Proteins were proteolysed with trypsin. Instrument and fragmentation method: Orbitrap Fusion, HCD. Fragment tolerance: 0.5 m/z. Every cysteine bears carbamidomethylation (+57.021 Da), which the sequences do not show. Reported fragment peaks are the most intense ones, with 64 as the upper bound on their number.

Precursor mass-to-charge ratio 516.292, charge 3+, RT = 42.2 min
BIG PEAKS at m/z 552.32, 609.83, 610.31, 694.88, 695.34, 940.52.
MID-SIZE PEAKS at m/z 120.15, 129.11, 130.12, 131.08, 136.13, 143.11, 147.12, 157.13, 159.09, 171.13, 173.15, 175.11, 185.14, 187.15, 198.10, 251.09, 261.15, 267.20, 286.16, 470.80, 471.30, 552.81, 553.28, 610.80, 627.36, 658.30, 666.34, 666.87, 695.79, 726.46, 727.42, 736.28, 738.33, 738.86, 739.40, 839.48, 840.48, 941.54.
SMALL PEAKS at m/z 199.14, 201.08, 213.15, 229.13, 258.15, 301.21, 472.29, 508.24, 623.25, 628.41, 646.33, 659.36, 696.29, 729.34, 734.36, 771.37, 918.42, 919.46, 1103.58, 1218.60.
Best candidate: ASGIDYTIVRPGGLK (confidence 0.99)
Mods: none; Cleavages seen: 11 of 14; Observed mass: 1545.854 Da; Order taken from the database: P11-L14
Identified fragments: y11²⁺ at 609.83; y13²⁺ at 694.88; y9 at 940.52; y10²⁺ at 552.32; b2 at 159.09; y7 at 726.46; y14²⁺ at 738.33; a2 at 131.08; y5 at 471.30; y8 at 839.48; y1-H2O at 129.11; imm. Y at 136.13; y1 at 147.12; y6 at 627.36; y12²⁺ at 666.34; y9 13C at 941.54; y9²⁺ at 470.80; b3-H2O at 198.10; y7 13C at 727.42; y8 13C at 840.48; y5 13C at 472.29; y10 at 1103.58; y11 at 1218.60; a4 at 301.21; y6 13C at 628.41